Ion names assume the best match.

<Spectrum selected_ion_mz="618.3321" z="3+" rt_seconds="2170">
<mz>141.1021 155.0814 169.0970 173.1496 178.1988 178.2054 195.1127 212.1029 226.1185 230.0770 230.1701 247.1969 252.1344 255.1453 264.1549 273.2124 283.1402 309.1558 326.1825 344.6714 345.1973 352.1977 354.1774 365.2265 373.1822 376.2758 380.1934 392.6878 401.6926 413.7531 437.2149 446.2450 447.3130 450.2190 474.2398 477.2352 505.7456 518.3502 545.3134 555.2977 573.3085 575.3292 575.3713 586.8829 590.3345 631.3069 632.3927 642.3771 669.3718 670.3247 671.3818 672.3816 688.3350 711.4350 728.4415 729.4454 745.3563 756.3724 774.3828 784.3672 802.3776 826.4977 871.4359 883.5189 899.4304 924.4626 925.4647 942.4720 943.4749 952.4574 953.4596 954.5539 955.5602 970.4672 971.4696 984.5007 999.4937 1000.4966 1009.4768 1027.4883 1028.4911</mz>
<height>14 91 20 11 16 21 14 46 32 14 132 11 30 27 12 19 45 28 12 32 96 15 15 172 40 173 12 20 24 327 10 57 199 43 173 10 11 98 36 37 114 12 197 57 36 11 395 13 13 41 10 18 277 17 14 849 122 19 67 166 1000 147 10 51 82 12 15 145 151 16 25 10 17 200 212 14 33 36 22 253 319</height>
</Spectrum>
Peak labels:
- internal PA-CO, 141.1021
- internal GP, 155.0814
- internal PA, 169.0970
- internal PP, 195.1127
- internal GGP, 212.1029
- internal GPA, 226.1185
- internal DGG, 230.0770
- whole tag, 230.1701
- internal GPP, 252.1344
- internal GGPA, 283.1402
- internal GPPG, 309.1558
- b1, 345.1973
- internal PGGAA, 354.1774
- y6++, 365.2265
- y1, 376.2758
- internal PPGGA, 380.1934
- y7++, 413.7531
- a2, 446.2450
- y2, 447.3130
- b2, 474.2398
- y3, 518.3502
- a3, 545.3134
- b3-H2O, 555.2977
- b3, 573.3085
- y4, 575.3713
- y5, 632.3927
- b4-H2O, 670.3247
- b4, 688.3350
- y6, 729.4454
- b5, 745.3563
- a6, 774.3828
- b6-H2O, 784.3672
- b6, 802.3776
- y7, 826.4977
- a7, 871.4359
- y8, 883.5189
- b7, 899.4304
- a8, 942.4720
- a8 isotope, 943.4749
- b8-H2O, 952.4574
- y9, 954.5539
- b8, 970.4672
- b8 isotope, 971.4696
- a9, 999.4937
- a9 isotope, 1000.4966
- b9-H2O, 1009.4768
- b9, 1027.4883
- b9 isotope, 1028.4911
Match: [TMT6plex]-DEVDGGPAGPPGGAAK[TMT6plex]
Confidence in the match: 99%
Modifications: a TMT 6/10/11-plex tag on the N-terminus and a TMT 6/10/11-plex tag on K16 | Chemical formula: C74[13C]8H131N19[15N]2O27 | Bond coverage: 15 of 15 | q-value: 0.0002 | From protein: Cell cycle control protein 50A (Tmem30a, Q8VEK0) | Species: Mus musculus | Neutral mass: 1851.974 Da | Order not fixed by the main ion series: none

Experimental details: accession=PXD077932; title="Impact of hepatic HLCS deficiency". Species: Mus musculus. Conditions of this sample: run type: fraction series; material: liver; genotype: Hlcs floxed; time: 24 h fasted; tmt mix: eGFP-injected control and iCre-injected Hlcs liver knockout; fraction: 10. Digestion was done with trypsin. Acquisition: HCD on Orbitrap Fusion Lumos.